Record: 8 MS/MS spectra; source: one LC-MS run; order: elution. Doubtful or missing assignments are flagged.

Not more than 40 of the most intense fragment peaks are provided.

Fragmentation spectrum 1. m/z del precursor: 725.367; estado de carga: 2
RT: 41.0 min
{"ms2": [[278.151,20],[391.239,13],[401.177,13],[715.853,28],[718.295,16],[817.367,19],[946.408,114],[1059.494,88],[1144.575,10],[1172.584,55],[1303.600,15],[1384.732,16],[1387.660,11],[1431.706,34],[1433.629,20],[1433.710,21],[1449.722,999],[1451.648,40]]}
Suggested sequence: REDETSVELIMK
Assignment confidence: 0.99
Monoisotopic mass: 1448.7181 Da; Intensity explained: 89%
Interpreted peaks: 278.151 -> y2 | 391.239 -> y3 | 401.177 -> b3 | 718.295 -> b6 | 817.367 -> b7 | 946.408 -> b8 | 1059.494 -> b9 | 1144.575 -> a10 | 1172.584 -> b10 | 1303.600 -> b11 | 1449.722 -> prec

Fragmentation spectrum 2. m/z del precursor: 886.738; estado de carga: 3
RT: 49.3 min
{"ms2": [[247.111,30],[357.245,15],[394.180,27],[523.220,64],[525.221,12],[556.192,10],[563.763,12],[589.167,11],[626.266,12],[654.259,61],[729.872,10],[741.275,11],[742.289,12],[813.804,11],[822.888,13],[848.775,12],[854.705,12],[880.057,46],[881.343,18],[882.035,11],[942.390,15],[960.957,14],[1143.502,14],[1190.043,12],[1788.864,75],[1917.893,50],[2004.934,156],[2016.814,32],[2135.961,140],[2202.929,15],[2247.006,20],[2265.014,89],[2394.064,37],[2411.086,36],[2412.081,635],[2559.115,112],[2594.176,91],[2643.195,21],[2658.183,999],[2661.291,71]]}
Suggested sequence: VM[+15.9949]FEMSEGGSETQDKTQDEGVPLK
Assignment confidence: 0.90
Monoisotopic mass: 2657.1837 Da; Intensity explained: 85%
Interpreted peaks: 247.111 -> b2 | 357.245 -> y3 | 394.180 -> b3 | 523.220 -> b4 | 626.266 -> a5 | 654.259 -> b5 | 729.872 -> y13++ | 942.390 -> b17-H2O++ | 1788.864 -> y17 | 1917.893 -> y18 | 2004.934 -> y19 | 2016.814 -> b18 | 2135.961 -> y20 | 2247.006 -> y21-H2O | 2265.014 -> y21 | 2394.064 -> y22-H2O | 2412.081 -> y22 | 2559.115 -> y23 | 2658.183 -> prec

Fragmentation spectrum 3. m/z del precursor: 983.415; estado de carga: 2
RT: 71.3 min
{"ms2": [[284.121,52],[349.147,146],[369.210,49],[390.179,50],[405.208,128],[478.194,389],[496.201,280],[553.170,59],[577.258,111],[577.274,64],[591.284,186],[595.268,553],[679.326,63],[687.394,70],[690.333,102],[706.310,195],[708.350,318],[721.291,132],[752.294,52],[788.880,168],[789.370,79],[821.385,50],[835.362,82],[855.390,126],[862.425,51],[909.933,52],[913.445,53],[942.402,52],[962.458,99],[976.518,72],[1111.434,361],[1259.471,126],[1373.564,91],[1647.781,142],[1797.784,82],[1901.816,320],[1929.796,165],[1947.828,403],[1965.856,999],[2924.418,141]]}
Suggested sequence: [-17.0265]-QGPTEVLM[+15.9949]EM[+15.9949]EDWSGNK
Assignment confidence: 0.99
Monoisotopic mass: 1964.8132 Da; Intensity explained: 46%
Interpreted peaks: 349.147 -> b4-H2O | 405.208 -> y4 | 478.194 -> b5-H2O | 496.201 -> b5 | 577.258 -> b6-H2O | 591.284 -> y5 | 595.268 -> b6 | 690.333 -> b7-H2O | 706.310 -> y6 | 708.350 -> b7 | 835.362 -> y7 | 855.390 -> b8 | 1111.434 -> y9 | 1797.784 -> y15

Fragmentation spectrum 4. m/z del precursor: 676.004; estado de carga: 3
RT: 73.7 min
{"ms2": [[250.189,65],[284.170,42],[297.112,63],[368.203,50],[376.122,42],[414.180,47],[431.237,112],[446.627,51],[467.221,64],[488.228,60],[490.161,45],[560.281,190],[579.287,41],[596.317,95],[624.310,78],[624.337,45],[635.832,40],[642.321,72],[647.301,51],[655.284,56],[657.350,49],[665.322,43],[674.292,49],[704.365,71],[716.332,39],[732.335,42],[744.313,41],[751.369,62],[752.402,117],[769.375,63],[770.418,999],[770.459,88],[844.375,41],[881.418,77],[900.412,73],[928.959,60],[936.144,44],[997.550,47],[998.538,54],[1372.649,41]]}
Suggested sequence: GLGQGGALDMENIPLEFHK
Assignment confidence: 0.90
Monoisotopic mass: 2024.9990 Da; Intensity explained: 55%
Interpreted peaks: 284.170 -> y2 | 431.237 -> y3 | 490.161 -> internal-DMEN | 560.281 -> y4 | 624.310 -> internal-PLEFH | 751.369 -> b9-H2O | 752.402 -> y6-H2O | 769.375 -> b9 | 770.418 -> y6 | 900.412 -> b10 | 997.550 -> y8 | 1372.649 -> y11

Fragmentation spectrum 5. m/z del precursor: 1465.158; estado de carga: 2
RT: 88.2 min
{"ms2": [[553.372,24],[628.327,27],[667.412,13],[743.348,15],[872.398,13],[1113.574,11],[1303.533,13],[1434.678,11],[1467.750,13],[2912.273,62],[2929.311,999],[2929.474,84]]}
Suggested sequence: VIILNNWEMC[+57.0215]ANM[+15.9949]FGTFEDTPDPAK
Assignment confidence: 0.85
Close rivals: VIILNNWEM[+15.9949]C[+57.0215]ANMFGTFEDTPDPAK - 0.05
Monoisotopic mass: 2928.3132 Da; Intensity explained: 86%
Interpreted peaks (first sequence): 553.372 -> b5 | 628.327 -> y6 | 667.412 -> b6 | 743.348 -> y7 | 872.398 -> y8 | 1113.574 -> b9 | 2929.311 -> prec

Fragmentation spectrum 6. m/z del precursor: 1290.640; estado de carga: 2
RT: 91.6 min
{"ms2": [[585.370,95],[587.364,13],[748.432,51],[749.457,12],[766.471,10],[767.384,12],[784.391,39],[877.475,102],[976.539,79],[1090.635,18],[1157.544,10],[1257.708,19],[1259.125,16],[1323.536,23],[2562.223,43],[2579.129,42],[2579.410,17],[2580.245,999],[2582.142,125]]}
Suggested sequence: TTYFGTIMM[+15.9949]M[+15.9949]NPALVEYPISLR
Assignment confidence: 0.30
Close rivals: TTYFGTIM[+15.9949]MM[+15.9949]NPALVEYPISLR - 0.30; TTYFGTIM[+15.9949]M[+15.9949]MNPALVEYPISLR - 0.25
Interpreted peaks (first sequence): 585.370 -> y5 | 748.432 -> y6 | 784.391 -> b7 | 877.475 -> y7 | 976.539 -> y8 | 1257.708 -> y11 | 1323.536 -> b11 | 2580.245 -> prec

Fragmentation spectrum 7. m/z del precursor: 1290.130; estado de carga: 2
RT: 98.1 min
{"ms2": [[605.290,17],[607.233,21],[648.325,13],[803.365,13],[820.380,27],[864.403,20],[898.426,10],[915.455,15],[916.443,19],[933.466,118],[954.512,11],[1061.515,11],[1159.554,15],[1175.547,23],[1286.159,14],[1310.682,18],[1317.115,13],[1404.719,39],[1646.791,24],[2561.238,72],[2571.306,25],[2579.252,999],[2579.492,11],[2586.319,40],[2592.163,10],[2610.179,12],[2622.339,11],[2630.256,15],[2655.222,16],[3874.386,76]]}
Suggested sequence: ATDGIFTNIPFNIPDVSEMGVWR
Assignment confidence: 0.90
Monoisotopic mass: 2578.2526 Da; Intensity explained: 77%
Interpreted peaks: 605.290 -> b6 | 648.325 -> y5 | 820.380 -> b8 | 864.403 -> y7 | 915.455 -> b9-H2O | 916.443 -> b9-NH3 | 933.466 -> b9 | 1061.515 -> y18++ | 1175.547 -> y10 | 1404.719 -> b13 | 1646.791 -> y14 | 2579.252 -> prec

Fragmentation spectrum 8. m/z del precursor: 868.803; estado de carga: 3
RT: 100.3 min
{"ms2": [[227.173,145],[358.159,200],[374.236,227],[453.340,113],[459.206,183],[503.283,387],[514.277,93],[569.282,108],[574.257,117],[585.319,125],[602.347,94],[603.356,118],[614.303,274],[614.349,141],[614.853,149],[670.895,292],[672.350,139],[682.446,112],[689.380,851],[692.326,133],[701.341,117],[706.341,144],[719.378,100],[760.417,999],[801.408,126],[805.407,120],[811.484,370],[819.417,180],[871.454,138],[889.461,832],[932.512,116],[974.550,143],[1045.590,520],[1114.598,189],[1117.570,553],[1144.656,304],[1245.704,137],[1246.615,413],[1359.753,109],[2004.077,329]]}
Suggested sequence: LIILTQEYAVTLEDLEASVENLK
Assignment confidence: 0.99
Monoisotopic mass: 2603.3946 Da; Intensity explained: 70%
Interpreted peaks: 227.173 -> b2 | 358.159 -> internal-LED | 374.236 -> y3 | 453.340 -> b4 | 459.206 -> internal-TLED | 503.283 -> y4 | 585.319 -> y5-NH3 | 602.347 -> y5 | 672.350 -> y6-NH3 | 682.446 -> b6 | 689.380 -> y6 | 760.417 -> y7 | 811.484 -> b7 | 871.454 -> y8-H2O | 889.461 -> y8 | 974.550 -> b8 | 1045.590 -> b9 | 1117.570 -> y10 | 1144.656 -> b10 | 1245.704 -> b11 | 1246.615 -> y11

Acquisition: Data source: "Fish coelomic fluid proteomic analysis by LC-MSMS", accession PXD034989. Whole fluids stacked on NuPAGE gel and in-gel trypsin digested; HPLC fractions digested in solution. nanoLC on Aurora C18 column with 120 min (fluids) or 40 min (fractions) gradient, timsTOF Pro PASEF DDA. Protease: trypsin. Instrument of acquisition: timsTOF Pro.